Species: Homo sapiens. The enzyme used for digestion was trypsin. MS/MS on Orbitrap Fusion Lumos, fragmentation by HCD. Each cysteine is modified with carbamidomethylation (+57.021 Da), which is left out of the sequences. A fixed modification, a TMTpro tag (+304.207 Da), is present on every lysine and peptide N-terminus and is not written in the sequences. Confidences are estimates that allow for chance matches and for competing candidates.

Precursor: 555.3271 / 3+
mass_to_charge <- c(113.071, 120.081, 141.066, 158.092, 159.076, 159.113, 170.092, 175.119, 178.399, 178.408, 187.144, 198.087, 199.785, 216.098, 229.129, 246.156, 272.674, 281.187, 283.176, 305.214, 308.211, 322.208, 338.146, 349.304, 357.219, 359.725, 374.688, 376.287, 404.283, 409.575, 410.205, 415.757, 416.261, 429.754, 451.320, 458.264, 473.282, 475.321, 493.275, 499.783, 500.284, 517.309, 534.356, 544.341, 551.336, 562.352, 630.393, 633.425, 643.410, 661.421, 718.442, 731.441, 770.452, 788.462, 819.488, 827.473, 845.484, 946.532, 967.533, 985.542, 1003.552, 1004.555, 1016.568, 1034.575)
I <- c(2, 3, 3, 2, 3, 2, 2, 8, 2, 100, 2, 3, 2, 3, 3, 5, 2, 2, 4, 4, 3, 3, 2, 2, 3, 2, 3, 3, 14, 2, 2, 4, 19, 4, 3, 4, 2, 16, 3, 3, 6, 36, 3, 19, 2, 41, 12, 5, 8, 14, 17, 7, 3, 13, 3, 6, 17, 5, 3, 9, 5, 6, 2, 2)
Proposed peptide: VASVGTGGTITGIAR (99%)
Chemical formula: C65[13C]7H127N19[15N]2O23
Calculated mass: 1662.9589 Da
Precursor mass error: +0.3 ppm
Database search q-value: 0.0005
Protein: Cystathionine beta-synthase (CBS, P35520)
Organism: Homo sapiens
Peptide ends: one end was not made by the enzyme
Order taken from the database: G12-I13
Annotation:
141.066  AS-H2O internal
158.092  y1-NH3
159.076  AS internal
175.119  y1
198.087  GTG-H2O internal
216.098  GTG internal
229.129  y2-NH3
246.156  y2
305.214  tag ion
357.219  y7-H2O^2
376.287  a1
404.283  b1
416.261  y4
475.321  b2
493.275  y11-H2O^2
500.284  y5-NH3
517.309  y5
534.356  a3
544.341  b3-H2O
562.352  b3
630.393  y6
633.425  a4
643.410  b4-H2O
661.421  b4
718.442  b5
731.441  y7
770.452  y8-H2O
788.462  y8
819.488  b6
827.473  y9-H2O
845.484  y9
946.532  y10
985.542  y11-H2O
1003.552  y11
1004.555  y11 M+1
1016.568  b9-H2O
1034.575  b9